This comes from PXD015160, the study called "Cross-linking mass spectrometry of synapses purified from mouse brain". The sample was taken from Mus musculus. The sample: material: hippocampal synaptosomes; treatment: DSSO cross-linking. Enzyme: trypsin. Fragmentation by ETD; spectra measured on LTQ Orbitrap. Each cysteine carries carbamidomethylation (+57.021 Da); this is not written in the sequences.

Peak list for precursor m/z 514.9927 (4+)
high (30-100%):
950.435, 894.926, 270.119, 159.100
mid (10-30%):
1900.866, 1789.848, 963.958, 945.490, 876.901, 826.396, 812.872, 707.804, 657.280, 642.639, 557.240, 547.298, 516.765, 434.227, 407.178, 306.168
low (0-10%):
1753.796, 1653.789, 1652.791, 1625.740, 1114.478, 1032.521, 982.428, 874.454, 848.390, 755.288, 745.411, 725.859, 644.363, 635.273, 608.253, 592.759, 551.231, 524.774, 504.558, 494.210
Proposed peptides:
1. DHHSGGM[Oxidation]LGTSAETLPAGFR (99%)
Precursor mass error: -0.7 ppm; Share of listed intensity explained: 88%; Cleavages seen: 16 of 19; Protein: Liprin-alpha 4 (Ppfia4, B8QI36); Protein positions: 1129-1148
Assigned peaks:
159.100,z1
270.119,c2
306.168,z2
407.178,c3
434.227,z4
494.210,c4
516.765,z10++
547.298,y5
551.231,c5
557.240,c11++
592.759,c12++
608.253,c6
642.639,z19+++
644.363,z6
657.280,c13++
707.804,c14++
725.859,z14++
745.411,z7
755.288,c7
812.872,c16++
826.396,z17++
848.390,c17++
874.454,z8
876.901,c18++
894.926,z18++
945.490,z9
950.435,c19++
1032.521,z10
1652.791,z17+H
1653.789,z17+H iso1
1789.848,z18+H